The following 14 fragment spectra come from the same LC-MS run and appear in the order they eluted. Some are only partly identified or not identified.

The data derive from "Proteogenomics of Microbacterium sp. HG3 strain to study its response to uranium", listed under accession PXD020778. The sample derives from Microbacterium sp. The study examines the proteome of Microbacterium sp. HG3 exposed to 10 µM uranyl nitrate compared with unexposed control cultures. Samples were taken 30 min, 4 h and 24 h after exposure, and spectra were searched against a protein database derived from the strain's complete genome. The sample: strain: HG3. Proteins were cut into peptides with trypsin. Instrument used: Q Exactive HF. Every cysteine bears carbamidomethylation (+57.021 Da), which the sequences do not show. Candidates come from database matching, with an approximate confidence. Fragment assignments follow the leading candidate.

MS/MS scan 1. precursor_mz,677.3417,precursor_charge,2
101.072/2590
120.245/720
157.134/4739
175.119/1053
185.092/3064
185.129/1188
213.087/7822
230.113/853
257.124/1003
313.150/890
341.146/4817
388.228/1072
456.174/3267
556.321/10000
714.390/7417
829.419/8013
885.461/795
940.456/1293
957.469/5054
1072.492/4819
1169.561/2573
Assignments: no assignments
Candidates: unidentified

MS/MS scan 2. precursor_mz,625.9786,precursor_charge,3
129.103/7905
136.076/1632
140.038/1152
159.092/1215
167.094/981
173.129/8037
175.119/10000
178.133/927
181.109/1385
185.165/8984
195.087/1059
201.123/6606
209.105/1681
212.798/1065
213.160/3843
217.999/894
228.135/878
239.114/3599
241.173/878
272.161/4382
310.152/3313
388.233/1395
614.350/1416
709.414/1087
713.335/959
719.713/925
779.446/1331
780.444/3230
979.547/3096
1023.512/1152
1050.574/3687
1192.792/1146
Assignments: no assignments
Candidates: not identified

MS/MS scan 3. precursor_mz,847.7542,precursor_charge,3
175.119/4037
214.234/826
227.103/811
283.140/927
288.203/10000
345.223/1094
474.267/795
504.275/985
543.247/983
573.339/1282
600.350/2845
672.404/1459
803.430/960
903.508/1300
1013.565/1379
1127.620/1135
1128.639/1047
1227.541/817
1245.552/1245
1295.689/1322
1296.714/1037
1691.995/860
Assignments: no assignments
Candidates: unknown

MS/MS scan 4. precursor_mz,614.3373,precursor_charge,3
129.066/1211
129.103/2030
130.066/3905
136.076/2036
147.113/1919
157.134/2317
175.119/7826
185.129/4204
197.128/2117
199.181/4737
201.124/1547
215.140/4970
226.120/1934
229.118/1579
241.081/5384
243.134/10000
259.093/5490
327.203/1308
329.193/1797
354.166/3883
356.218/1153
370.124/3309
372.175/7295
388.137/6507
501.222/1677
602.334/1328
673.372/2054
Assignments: no assignments
Candidates: not identified

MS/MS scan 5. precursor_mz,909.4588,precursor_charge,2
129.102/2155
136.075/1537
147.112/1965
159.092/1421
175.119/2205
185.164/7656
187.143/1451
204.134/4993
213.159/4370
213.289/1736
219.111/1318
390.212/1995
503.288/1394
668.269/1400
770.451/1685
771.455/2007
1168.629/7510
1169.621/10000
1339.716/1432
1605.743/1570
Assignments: no assignments
Candidates: no peptide assigned

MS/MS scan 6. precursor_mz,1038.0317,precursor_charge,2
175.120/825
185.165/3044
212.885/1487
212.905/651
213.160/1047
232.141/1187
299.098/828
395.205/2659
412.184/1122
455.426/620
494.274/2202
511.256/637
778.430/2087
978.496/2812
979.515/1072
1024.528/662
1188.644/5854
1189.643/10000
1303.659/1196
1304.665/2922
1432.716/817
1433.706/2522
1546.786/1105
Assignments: no assignments
Candidates: unassigned
Several fragments fit a peptide of similar m/z: IVDGGSLEDPIAENGLVYGR, 2+, precursor 1037.53. Ions: y1 = 175.12, b2 = 213.16, y2 = 232.14, y3 = 395.21, y4 = 494.27, y9 = 978.50, y11 = 1188.64, y12 = 1303.66, y13 = 1432.72

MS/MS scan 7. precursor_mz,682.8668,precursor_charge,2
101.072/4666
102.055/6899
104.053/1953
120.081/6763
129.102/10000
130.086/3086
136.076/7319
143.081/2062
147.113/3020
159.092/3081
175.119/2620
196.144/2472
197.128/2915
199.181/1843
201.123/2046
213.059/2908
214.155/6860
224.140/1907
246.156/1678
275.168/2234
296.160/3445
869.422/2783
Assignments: no assignments
Candidates: not identified

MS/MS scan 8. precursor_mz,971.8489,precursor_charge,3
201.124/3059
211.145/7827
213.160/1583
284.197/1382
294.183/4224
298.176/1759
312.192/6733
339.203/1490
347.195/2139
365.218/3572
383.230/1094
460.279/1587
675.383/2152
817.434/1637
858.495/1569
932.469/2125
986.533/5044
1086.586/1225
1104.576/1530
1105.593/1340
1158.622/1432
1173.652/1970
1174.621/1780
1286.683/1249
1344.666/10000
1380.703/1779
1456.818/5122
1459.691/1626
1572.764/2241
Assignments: no assignments
Candidates: no confident match

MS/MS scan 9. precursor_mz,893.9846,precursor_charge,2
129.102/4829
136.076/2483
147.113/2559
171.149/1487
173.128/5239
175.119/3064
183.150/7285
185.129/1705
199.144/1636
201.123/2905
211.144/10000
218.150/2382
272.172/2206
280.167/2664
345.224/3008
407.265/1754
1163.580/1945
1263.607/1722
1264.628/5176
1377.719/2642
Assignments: no assignments
Candidates: no confident match

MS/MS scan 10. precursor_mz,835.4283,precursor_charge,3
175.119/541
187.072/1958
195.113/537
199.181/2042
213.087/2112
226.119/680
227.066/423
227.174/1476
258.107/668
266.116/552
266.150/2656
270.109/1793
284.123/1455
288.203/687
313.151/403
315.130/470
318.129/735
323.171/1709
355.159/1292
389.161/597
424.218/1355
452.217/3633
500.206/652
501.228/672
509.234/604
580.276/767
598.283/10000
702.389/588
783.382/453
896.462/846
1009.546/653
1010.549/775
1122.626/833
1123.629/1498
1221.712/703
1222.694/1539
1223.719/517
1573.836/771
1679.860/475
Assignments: no assignments
Candidates: not identified
Several fragments fit a peptide of similar m/z: ILDAAQFHILVTEGPDALPPAGEGA, 3+, precursor 834.77. Ions: b2 = 227.17, y6 = 501.23, y7 = 598.28, b8 = 896.46, b9 = 1009.55, b10 = 1122.63

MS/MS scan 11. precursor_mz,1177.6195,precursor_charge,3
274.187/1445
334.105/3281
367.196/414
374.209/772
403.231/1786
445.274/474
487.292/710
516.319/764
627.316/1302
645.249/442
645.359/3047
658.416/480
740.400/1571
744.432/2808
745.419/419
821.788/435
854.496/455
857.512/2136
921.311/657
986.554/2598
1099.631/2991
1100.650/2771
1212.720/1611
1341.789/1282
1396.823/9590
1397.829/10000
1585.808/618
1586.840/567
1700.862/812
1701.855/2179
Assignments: no assignments
Candidates: unknown

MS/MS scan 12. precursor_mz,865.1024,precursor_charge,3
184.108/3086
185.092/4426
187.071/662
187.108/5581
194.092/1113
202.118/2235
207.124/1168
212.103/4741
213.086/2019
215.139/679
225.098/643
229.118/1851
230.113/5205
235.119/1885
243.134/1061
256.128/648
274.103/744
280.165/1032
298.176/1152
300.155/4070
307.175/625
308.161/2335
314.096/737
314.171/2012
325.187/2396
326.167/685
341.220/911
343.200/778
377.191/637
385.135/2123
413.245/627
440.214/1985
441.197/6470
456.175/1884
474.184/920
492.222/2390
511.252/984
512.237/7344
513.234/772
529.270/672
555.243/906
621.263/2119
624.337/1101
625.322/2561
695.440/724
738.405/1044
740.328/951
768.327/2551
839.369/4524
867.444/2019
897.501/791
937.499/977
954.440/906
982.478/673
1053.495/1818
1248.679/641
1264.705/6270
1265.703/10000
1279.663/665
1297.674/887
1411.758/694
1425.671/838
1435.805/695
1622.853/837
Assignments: y2 +AP = 187.11, y9 = 954.44, b2 +QT = 230.11, b3 +I = 343.20, b5 +DA = 529.27, b17^2 = 937.50, y8-H2O = 839.37, b2-H2O = 212.10, b2-NH3 = 213.09, b3-H2O = 325.19, b3-NH3 = 326.17, b4-H2O = 440.21, b4-NH3 = 441.20, b5-H2O = 511.25, b5-NH3 = 512.24, b6-H2O = 624.34, b6-NH3 = 625.32, b7-NH3 = 738.41, b8-NH3 = 867.44, b15-NH3 = 1622.85, a2 = 202.12, internal DA = 187.07, internal PH-CO = 207.12, internal TI = 215.14, internal SH = 225.10, internal ID = 229.12, internal PH = 235.12, internal IE = 243.13, internal IDA = 300.16, internal IEA = 314.17, internal IDAL = 413.25, internal PHAAD = 492.22, internal PHAADE = 621.26
Candidates:
#1 QTIDALIEAVSHFTLPHAADEFAP (prob. 90%)

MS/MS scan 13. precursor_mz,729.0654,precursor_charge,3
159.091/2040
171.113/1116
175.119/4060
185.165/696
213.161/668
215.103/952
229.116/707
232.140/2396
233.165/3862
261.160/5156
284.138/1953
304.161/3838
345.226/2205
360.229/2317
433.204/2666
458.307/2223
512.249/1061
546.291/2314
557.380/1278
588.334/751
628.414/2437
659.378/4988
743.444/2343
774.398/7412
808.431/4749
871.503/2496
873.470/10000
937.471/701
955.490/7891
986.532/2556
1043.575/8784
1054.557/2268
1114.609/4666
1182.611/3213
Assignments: no assignments
Candidates: unidentified
Several fragments fit a peptide of similar m/z: LFVLDPWLDVDQDAVLLGR, 3+, precursor 728.73. Ions: y1 = 175.12, y2 = 232.14, b2 = 261.16, y3 = 345.23, b3 = 360.23, y4 = 458.31, y5 = 557.38, y6 = 628.41, y7 = 743.44, y8 = 871.50, y9 = 986.53

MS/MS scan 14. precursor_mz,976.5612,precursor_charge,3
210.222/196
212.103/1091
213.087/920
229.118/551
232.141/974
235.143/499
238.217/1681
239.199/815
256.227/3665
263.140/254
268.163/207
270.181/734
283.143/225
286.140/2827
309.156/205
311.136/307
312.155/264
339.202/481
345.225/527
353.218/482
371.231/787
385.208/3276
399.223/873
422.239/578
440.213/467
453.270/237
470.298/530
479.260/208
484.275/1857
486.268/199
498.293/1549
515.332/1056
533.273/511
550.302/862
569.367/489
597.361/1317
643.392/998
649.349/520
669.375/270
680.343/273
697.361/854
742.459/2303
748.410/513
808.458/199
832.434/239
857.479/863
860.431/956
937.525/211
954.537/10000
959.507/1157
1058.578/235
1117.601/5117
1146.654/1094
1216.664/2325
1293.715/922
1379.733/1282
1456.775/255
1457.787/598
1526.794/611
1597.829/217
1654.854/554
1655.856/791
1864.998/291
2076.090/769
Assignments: no assignments
Candidates: none found